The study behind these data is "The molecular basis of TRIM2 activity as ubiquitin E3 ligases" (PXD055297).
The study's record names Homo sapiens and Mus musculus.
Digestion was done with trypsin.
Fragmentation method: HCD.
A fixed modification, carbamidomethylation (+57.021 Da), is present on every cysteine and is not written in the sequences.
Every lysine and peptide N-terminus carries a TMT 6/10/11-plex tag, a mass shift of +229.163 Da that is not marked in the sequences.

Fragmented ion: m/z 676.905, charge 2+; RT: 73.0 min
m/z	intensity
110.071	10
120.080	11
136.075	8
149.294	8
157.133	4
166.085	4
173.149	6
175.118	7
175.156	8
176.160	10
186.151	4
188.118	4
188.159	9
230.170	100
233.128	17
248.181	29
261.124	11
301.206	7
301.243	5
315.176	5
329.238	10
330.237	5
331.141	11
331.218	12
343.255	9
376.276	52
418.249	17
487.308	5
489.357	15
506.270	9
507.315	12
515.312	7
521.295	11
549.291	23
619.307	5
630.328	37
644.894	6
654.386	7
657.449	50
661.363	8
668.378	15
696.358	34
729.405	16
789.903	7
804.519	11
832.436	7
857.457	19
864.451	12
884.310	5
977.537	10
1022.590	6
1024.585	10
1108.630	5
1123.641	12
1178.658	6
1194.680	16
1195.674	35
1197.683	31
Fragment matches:
376.28 → y1 +K
489.36 → y2 +L
657.45 → y4 +PA
804.52 → y5 +F
1022.59 → y7 +SM
331.22 → b1 +T
418.25 → b2 +S
549.29 → b3 +M
696.36 → b4 +F
864.45 → b6 +PA
977.54 → b7 +L
521.30 → a3
120.08 → immonium F
230.17 → tag ion
Matches:
  TSMFPALK - secure
Calculated monoisotopic mass: 1351.7939 Da
Explained intensity: 44%
Backbone bonds with an ion: 6 of 7
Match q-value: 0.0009
Protein's organism: Mus musculus
Observed mass: 1351.795 Da
Order not fixed by the main ion series: P5-A6